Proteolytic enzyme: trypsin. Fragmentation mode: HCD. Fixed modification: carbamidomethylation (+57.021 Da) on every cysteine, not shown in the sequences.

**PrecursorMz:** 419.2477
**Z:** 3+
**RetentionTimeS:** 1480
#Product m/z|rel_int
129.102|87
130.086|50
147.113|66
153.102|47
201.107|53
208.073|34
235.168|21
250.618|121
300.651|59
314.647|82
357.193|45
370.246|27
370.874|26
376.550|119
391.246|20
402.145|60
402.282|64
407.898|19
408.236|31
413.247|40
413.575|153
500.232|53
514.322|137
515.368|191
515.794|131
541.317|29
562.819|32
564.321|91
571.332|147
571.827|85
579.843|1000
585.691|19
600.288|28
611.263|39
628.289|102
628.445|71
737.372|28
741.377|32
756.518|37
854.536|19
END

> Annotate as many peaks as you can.
| m/z | ion |
|---|---|
| 147.113 | y1 +K |
| 402.282 | y3 +RV |
| 515.368 | y4 +I |
| 628.445 | y5 +I |
| 756.518 | y6 +Q |
| 514.322 | y8²⁺ +RD |
| 579.843 | y9²⁺ +M |
| 500.232 | b4 |
| 250.618 | b4²⁺ |
| 628.289 | b5 +Q |
| 314.647 | b5²⁺ |
| 741.377 | b6 +I |
| 129.102 | y1-H2O |
| 130.086 | y1-NH3 |
| 370.246 | y6-NH3²⁺ |
| 571.332 | y9-NH3²⁺ |
| 611.263 | b5-NH3 |
| 201.107 | a2 |
| 413.247 | p-H2O³⁺ |
| 413.575 | p-NH3³⁺ |

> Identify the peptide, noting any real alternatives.
PMRDQIIRVK
Reliability: 0.99

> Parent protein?
Ras-related protein Rap-2a (RAP2A, P10114), residues 95 to 104 (not unique: other genes encoding it, 1).